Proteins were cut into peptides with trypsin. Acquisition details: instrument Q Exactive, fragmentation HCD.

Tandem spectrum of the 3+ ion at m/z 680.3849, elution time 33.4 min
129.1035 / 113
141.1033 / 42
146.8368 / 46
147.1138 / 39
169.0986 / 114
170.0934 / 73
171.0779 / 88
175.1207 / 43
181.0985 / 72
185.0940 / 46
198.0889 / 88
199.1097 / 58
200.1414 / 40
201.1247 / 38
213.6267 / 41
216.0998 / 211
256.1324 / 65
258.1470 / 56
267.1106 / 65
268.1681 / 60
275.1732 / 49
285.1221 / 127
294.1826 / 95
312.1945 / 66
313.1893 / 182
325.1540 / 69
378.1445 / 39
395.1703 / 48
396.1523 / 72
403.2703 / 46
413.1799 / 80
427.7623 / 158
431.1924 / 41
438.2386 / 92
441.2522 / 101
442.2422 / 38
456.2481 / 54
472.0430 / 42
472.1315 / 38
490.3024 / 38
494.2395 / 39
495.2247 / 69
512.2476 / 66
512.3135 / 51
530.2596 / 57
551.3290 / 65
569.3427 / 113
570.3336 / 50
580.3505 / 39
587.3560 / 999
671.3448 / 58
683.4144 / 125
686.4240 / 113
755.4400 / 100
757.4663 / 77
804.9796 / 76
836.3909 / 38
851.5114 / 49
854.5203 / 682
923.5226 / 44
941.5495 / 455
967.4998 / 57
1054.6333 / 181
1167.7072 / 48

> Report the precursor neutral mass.
2038.133 Da, i.e. (m/z − 1.00728) × 3.

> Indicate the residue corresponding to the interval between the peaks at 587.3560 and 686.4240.
Gap 99.0680: valine (V), residue mass 99.0684.

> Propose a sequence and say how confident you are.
{"GGTSQVGSPTLLSPAVPSKQK": 0.99}

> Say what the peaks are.
147.1138,y1 +K
275.1732,y2 +Q
403.2703,y3 +K
490.3024,y4 +S
587.3560,y5 +P
294.1826,y5 2+
686.4240,y6 +V
757.4663,y7 +A
854.5203,y8 +P
427.7623,y8 2+
941.5495,y9 +S
1054.6333,y10 +L
1167.7072,y11 +L
683.4144,y13 2+ +PT
755.4400,y15 2+ +GS
804.9796,y16 2+ +V
216.0998,b3 +GGT
431.1924,b5 +SQ
530.2596,b6 +V
129.1035,y1-H2O
258.1470,y2-NH3
569.3427,y5-H2O
570.3336,y5-NH3
198.0889,b3-H2O
285.1221,b4-H2O
413.1799,b5-H2O
512.2476,b6-H2O
967.4998,b11-H2O
141.1033,internal PA-CO
169.0986,internal PA
181.0985,internal PT-H2O
185.0940,internal SP
199.1097,internal PT
201.1247,internal LS
256.1324,internal SPA
268.1681,internal PAV
312.1945,internal PTL
313.1893,internal PSK
441.2522,internal PSKQ
512.3135,internal PTLLS
580.3505,internal PAVPSK

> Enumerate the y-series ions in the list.
y1, y2, y3, y4, y5, y6, y7, y8, y9, y10, y11, y13, y15 and y16.

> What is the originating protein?
Structure-specific endonuclease subunit SLX4 (SLX4, Q8IY92), residues 1063 to 1083.

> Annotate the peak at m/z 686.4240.
m/z 686.4240 is y6: the last 6 residues (VPSKQK), charge 1+.

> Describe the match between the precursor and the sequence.
We calculate m/z 680.3759, so the error is +13.2 ppm.